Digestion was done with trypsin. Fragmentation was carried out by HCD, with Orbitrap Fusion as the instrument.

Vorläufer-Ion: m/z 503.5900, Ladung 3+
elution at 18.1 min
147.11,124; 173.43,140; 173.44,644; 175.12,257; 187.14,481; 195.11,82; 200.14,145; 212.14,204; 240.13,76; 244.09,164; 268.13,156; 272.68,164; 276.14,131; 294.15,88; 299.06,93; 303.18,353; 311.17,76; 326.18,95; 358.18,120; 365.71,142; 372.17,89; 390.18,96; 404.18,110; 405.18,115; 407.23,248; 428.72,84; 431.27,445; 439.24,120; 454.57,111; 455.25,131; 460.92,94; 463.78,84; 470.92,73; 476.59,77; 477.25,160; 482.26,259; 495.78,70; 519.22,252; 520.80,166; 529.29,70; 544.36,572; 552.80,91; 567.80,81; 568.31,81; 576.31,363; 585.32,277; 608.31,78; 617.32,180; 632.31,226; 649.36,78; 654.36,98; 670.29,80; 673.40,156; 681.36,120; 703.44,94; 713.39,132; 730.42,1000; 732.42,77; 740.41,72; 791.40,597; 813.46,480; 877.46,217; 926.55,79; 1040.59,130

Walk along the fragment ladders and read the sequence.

Precursor neutral mass is 1507.748 Da (m/z 503.5900, charge state 3+).

We read the y series from the C-terminus, starting from water plus a proton (19.018):
y1 175.12: +156.10 = R
y2 303.18: +128.06 = Q
y3 431.27: +128.09 = K
y4 544.36: +113.09 = L/I
y5 673.40: +129.04 = E
y6 730.42: +57.02 = G
y7 877.46: +147.04 = M(+15.99)
Going from the last y ion to the whole peptide (MH+): 631.30 = residues not identified by this step

Starting from a proton (1.007), the b series reads from the N-terminus:
b2 276.14: +275.13 = a gap that may be F + Q, or K + M(+15.99) (this step gives no order)
b3 405.18: +129.04 = E
b4 519.22: +114.04 = N
b5 632.31: +113.09 = L/I

From these steps alone: [275.13]ENLM(+15.99)GELKQR. L = Leu or Ile.

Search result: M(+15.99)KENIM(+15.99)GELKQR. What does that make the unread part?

275.13: M(+15.99)K, 275.130 by calculation
Calculated mass 1507.749 Da; observed 1507.748 Da.

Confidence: 0.99
Peaks accounted for:
175.12	y1
212.14	b2-CH4SO
244.09	int EN
272.68	y4²⁺
276.14	b2
303.18	y2
365.71	y6²⁺
390.18	b6²⁺
405.18	b3
407.23	y7-CH4SO²⁺
431.27	y3
439.24	y7²⁺
463.78	y8-CH4SO²⁺
482.26	prec-CH4SO³⁺
495.78	y8²⁺
519.22	b4
520.80	y9-CH4SO²⁺
544.36	y4
552.80	y9²⁺
568.31	b5-CH4SO
585.32	y10-CH4SO²⁺
608.31	y10-H2O²⁺
617.32	y10²⁺
632.31	b5
649.36	y11-CH4SO²⁺
673.40	y5
681.36	y11²⁺
713.39	y6-NH3
730.42	y6
813.46	y7-CH4SO
877.46	y7
926.55	y8-CH4SO
1040.59	y9-CH4SO